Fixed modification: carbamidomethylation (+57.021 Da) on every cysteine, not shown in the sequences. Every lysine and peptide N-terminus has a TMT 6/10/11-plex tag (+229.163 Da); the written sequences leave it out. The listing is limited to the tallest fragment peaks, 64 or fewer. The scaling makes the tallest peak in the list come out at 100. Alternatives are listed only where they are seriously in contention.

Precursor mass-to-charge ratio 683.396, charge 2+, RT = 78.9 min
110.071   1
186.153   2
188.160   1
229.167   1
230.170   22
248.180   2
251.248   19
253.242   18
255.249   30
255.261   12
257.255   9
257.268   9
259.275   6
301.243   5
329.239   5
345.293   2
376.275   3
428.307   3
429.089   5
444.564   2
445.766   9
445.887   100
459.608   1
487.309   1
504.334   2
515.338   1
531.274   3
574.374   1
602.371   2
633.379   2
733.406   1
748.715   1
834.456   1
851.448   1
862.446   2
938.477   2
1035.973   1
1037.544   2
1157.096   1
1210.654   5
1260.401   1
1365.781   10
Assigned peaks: y1 +K at 376.28, y2 +Q at 504.33, y3 +E at 633.38, y5 +SM at 851.45, y6 +S at 938.48, y7 +V at 1037.54, b1 +V at 329.24, b2 +V at 428.31, b3 +S at 515.34, b4 +S at 602.37, b5 +M at 733.41, b6 +E at 862.45, y2-NH3 at 487.31, a1 at 301.24, a4 at 574.37, a6 at 834.46, precursor at 1365.78, cleaved tag at 230.17
Best candidate: VVSSMEQK
Estimated confidence: strong, 90%
Theoretical neutral mass: 1364.7739 Da
Matched intensity: 22%
Backbone bonds with an ion: 7 of 7
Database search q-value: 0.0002
From protein: 14-3-3 protein beta/alpha-B-like (A0A3Q2DRY1)
Position in protein: 62-69
Precursor neutral mass: 1364.777 Da
Stretches of unproven order: none

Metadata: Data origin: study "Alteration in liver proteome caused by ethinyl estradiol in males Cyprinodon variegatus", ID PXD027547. Species sampled: Cyprinodon variegatus. Experimental condition: run type: fraction series; material: liver; sex: male; TMT mix: 5 ethinyl estradiol 100 ng/L pools and 5 solvent control (DMSO) pools; time: 7 days exposure. The digest was prepared with trypsin. Run on LTQ Orbitrap Elite.